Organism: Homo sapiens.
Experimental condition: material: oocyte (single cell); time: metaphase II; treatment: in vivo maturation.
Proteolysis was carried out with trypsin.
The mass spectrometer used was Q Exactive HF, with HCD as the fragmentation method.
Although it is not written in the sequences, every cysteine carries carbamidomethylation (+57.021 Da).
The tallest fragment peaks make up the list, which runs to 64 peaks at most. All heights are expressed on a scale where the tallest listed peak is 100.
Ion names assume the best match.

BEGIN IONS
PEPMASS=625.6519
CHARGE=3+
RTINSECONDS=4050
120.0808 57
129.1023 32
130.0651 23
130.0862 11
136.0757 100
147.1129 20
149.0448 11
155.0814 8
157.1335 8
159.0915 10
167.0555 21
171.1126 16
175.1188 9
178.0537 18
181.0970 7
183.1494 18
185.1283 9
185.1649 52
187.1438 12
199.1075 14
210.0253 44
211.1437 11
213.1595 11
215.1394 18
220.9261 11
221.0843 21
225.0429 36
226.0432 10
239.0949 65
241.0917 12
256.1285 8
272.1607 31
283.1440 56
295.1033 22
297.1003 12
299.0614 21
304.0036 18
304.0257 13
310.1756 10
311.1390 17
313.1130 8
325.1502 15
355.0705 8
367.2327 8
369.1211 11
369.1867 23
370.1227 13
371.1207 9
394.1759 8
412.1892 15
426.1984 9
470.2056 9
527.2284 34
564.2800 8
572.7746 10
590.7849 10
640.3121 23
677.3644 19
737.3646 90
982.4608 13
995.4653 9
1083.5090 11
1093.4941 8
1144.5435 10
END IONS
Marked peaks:
147.1129 y1
310.1756 y2
470.2056 y3
527.2284 y4
640.3121 y5
737.3646 y6
369.1867 y6++
982.4608 y9
1083.5090 y10
590.7849 y11++
311.1390 b2
412.1892 b3
129.1023 y1-H2O
130.0862 y1-NH3
394.1759 b3-H2O
564.2800 b5-H2O
677.3644 b6-H2O
283.1440 a2
171.1126 internal LG
181.0970 internal PT-H2O
183.1494 internal LP-CO
187.1438 internal TL-CO
199.1075 internal PT
211.1437 internal LP
215.1394 internal TL
256.1285 internal PTG
272.1607 internal TLG
120.0808 imm. F
136.0757 imm. Y
Putative IDs:
1. YFTLGLPTGSTPLGCYK, probability 99%
Mods: only the fixed ones | Error: +2.9 ppm | Share of listed intensity explained: 55% | Bonds covered: 11 of 16